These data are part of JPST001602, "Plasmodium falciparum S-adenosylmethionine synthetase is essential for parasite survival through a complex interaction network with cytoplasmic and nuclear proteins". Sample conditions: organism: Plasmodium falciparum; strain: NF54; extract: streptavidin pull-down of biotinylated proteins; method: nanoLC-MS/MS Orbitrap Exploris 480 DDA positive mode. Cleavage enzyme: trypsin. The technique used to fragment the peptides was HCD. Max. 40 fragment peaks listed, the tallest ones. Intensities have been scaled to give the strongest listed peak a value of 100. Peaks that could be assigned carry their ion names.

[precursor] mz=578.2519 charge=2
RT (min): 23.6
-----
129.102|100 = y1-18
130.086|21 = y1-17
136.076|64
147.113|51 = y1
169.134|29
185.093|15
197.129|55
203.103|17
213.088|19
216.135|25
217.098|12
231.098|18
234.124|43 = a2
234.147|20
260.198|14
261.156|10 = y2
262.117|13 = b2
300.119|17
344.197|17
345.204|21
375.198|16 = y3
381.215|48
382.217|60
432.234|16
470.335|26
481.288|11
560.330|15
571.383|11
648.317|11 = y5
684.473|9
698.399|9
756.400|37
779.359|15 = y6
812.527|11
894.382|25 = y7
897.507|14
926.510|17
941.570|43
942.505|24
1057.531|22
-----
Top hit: NFDMC[Carbamidomethyl]INNK [99%]
Elemental formula: C47H74N14O16S2 | Theoretical neutral mass: 1154.4849 Da | Cleavages seen: 6 of 8
Further peaks fit a co-eluting peptide: SKEQLTPLIK/2 at m/z 578.85, with b2 216.14, y2 260.20, y4 470.34, y5 571.38, y7 812.53, b8 897.51, y8 941.57